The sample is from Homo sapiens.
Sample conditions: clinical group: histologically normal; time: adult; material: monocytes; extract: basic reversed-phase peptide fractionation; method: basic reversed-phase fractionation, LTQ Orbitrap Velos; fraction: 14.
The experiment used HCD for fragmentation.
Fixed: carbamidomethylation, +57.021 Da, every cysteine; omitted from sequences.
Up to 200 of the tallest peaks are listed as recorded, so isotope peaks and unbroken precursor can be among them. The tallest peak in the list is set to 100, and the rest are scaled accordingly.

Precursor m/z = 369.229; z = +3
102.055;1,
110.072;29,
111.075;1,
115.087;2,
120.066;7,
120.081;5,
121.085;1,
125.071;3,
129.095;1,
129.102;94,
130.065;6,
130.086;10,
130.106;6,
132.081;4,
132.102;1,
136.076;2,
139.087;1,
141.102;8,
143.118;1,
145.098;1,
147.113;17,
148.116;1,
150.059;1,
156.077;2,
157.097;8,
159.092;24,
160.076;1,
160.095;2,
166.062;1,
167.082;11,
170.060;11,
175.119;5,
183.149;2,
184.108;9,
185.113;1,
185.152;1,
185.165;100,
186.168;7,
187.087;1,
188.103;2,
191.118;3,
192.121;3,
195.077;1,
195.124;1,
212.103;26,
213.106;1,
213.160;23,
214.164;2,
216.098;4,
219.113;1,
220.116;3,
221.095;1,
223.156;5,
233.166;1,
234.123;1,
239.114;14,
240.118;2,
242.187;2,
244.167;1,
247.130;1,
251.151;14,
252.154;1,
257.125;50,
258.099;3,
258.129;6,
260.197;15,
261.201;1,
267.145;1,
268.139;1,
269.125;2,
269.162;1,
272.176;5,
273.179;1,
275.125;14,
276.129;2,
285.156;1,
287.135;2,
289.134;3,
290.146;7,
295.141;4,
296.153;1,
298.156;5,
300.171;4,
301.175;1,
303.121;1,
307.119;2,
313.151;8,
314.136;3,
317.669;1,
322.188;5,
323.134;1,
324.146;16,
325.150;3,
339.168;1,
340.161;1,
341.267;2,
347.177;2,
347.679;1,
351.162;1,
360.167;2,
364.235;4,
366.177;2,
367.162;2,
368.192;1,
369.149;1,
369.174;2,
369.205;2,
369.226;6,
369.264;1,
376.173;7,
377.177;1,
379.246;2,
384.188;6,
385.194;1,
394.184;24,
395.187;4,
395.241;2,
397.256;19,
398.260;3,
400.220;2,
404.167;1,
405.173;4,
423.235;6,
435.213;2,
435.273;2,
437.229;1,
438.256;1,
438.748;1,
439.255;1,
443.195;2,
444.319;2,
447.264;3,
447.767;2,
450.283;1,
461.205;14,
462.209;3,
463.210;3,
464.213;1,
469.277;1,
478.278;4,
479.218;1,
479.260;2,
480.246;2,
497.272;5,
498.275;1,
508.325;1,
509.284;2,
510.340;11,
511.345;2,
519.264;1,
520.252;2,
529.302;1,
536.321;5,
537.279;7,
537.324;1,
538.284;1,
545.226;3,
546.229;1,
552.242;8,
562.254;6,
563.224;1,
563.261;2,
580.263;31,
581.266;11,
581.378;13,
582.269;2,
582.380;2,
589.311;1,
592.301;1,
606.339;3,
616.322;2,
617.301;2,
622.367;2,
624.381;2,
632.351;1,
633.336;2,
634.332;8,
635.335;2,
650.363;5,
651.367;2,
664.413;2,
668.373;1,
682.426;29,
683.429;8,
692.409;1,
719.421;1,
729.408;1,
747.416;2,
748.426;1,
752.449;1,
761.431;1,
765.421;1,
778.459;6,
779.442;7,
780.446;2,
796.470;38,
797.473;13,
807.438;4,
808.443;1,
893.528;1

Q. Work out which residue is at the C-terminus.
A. Lysine, written K.

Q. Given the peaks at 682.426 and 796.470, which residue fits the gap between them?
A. Measured gap 114.044 versus residue mass 114.043: a match to asparagine (N).

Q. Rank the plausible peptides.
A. VLPNTALHLK (prob. 99%)

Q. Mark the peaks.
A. 110.072 -> Imm-H | 111.075 -> Imm-H isotope | 129.102 -> y1-H2O | 130.086 -> y1-NH3 | 130.106 -> y1-H2O isotope | 147.113 -> y1 | 148.116 -> y1 isotope | 185.165 -> a2 | 186.168 -> a2 isotope | 213.160 -> b2 | 214.164 -> b2 isotope | 242.187 -> y2-H2O | 260.197 -> y2 | 261.201 -> y2 isotope | 269.125 -> internal NTA-H2O | 287.135 -> internal NTA | 295.141 -> internal PNT-H2O | 313.151 -> internal PNT | 322.188 -> internal ALH | 364.235 -> internal LHL | 379.246 -> y3-H2O | 384.188 -> internal PNTA | 385.194 -> internal PNTA isotope | 397.256 -> y3 | 398.260 -> y3 isotope | 400.220 -> internal NTAL | 423.235 -> internal TALH | 435.273 -> internal ALHL | 438.256 -> y8-H2O^2 | 438.748 -> y8-NH3^2 | 447.264 -> y8^2 | 447.767 -> y8^2 isotope | 497.272 -> internal PNTAL | 498.275 -> internal PNTAL isotope | 510.340 -> y4 | 511.345 -> y4 isotope | 581.378 -> y5 | 582.380 -> y5 isotope | 634.332 -> internal PNTALH | 635.335 -> internal PNTALH isotope | 664.413 -> y6-H2O | 682.426 -> y6 | 683.429 -> y6 isotope | 778.459 -> y7-H2O | 779.442 -> y7-NH3 | 780.446 -> y7-NH3 isotope | 796.470 -> y7 | 797.473 -> y7 isotope | 893.528 -> y8